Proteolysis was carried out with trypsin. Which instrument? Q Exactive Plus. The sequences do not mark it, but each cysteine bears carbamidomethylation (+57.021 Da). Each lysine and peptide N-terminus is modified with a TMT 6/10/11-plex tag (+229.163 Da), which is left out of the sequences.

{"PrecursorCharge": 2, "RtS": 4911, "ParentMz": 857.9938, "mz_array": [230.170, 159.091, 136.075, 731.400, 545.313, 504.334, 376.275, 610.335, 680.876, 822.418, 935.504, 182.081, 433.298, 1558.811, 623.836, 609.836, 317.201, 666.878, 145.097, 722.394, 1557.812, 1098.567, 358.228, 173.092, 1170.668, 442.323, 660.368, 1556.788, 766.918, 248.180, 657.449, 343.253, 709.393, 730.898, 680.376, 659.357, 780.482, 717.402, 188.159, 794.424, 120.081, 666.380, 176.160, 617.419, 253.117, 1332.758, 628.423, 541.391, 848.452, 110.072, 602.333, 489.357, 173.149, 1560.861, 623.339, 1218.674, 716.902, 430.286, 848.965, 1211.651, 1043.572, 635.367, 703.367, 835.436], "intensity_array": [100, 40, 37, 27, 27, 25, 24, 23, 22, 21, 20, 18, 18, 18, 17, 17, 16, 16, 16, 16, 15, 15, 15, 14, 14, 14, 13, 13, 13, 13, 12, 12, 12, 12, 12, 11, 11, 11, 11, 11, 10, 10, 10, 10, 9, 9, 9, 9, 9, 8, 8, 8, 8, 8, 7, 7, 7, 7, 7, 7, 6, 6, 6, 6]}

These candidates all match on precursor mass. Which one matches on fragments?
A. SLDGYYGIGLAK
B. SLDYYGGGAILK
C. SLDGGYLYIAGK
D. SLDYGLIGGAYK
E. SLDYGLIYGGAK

SLDGGYLYIAGK, listed as C.

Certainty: 99%
Assigned peaks: imm(Y) = 136.075, cleaved tag = 230.170, b1 = 317.201, y1 = 376.275, b2 = 430.286, y2 = 433.298, y3 = 504.334, b3 = 545.313, b4 = 602.333, y4 = 617.419, b5 = 659.357, y5 = 780.482, a6 = 794.424, b6 = 822.418, b7 = 935.504, b8 = 1098.567, y9 = 1170.668, b9 = 1211.651